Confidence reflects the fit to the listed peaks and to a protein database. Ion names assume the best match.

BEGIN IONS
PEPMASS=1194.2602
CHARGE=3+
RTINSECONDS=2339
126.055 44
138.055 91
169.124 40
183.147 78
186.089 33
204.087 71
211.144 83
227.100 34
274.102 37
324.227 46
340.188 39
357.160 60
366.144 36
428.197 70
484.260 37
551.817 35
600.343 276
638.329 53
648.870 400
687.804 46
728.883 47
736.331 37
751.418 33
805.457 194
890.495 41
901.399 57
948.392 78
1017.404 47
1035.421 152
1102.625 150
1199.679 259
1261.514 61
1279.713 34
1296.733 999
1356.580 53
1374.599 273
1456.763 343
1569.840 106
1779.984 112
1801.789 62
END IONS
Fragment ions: y7 = 805.457, y10 +PSI = 1102.625, y10(2+) = 551.817, y11 +P = 1199.679, y11(2+) = 600.343, y12 +P = 1296.733, y12(2+) = 648.870, y13 +C(+57.02) = 1456.763, y13(2+) = 728.883, y14 +I = 1569.840, y16 +PI = 1779.984, y16(2+) = 890.495, b7 = 948.392, b8 +S = 1035.421, b10 +PE = 1261.514, b11 +L = 1374.599, b11(2+) = 687.804, b12(2+) +P = 736.331, b15 +VC(+57.02)A = 1801.789, b15(2+) = 901.399, y12-17 = 1279.713, b8-18 = 1017.404, b11-18 = 1356.580, int. LP-28 = 183.147, int. LP = 211.144, int. PII = 324.227, int. PEL = 340.188, int. PVC(+57.02) = 357.160, int. PVC(+57.02)A = 428.197, int. PIIC(+57.02) = 484.260, int. PVC(+57.02)API = 638.329
Proposed sequence: C(+57.02)TEEGK(+57.02)WSPELPVC(+57.02)APIIC(+57.02)PPPSIPTFATLR
Confidence: 0.20
Could also be: C(+57.02)TE(+57.02)EGKWSPELPVC(+57.02)APIIC(+57.02)PPPSIPTFATLR, 0.05; C(+57.02)TEE(+57.02)GKWSPELPVC(+57.02)APIIC(+57.02)PPPSIPTFATLR, 0.05; (+57.02)-C(+57.02)TEEGKWSPELPVC(+57.02)APIIC(+57.02)PPPSIPTFATLR, 0.05
Observed mass: 3579.759 Da

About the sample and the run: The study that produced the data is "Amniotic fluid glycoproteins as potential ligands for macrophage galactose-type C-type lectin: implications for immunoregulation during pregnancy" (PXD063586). The biological material was derived from Homo sapiens. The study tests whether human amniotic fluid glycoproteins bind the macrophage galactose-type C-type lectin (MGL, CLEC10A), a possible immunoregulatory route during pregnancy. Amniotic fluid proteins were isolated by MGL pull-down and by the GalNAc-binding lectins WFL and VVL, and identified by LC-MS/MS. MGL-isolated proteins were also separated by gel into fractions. Conditions of this sample: material: amniotic fluid. Protease: trypsin. Spectra were acquired on Orbitrap Exploris 480.